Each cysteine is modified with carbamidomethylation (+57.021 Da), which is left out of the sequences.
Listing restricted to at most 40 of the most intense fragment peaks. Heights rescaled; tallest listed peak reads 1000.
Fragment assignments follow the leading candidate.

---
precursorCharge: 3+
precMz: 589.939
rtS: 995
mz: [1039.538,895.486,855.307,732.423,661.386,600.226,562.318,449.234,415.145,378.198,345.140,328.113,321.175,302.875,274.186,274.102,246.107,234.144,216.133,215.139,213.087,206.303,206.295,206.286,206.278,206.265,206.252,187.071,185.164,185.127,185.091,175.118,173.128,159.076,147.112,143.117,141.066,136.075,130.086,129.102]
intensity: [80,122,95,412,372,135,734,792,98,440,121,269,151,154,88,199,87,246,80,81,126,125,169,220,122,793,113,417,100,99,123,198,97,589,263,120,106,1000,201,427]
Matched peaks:
136.075  Imm-Y
449.234  y5
562.318  y6
159.076  a2
378.198  y4
129.102  y1-H2O
187.071  b2
732.423  y8
661.386  y7
328.113  internal PDD
147.112  y1
234.144  y2
130.086  y1-NH3
274.102  b3
321.175  y3
600.226  internal PDDQGS
213.087  internal PD
185.091  internal SP
895.486  y9
185.127  internal IA
415.145  internal SPDD
855.307  b9-H2O
246.107  a3
1039.538  y11
216.133  y2-H2O
Likeliest peptide: DASPDDQGSYAVIAGSSK
How sure: firm
Other possibilities: none found
Modifications: none
Molecular formula: C73H114N20O31
Theoretical neutral mass: 1766.7959 Da
Intensity explained: 74%
Cleavages seen: 12 of 17
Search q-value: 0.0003
Protein: Myosin-binding protein C, cardiac-type (Mybpc3, O70468)
Position in protein: 70-87
Species: Mus musculus
Measured neutral mass: 1766.795 Da
Order taken from the database: D1-A2, P4-Q7, G8-S9

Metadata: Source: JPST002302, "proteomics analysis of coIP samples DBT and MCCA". Sample source (organism): Mus musculus. The sample: treatment: anti-MCCA antibody pull-down. Digested with trypsin. The mass spectrometer used was Q Exactive, with HCD as the fragmentation method.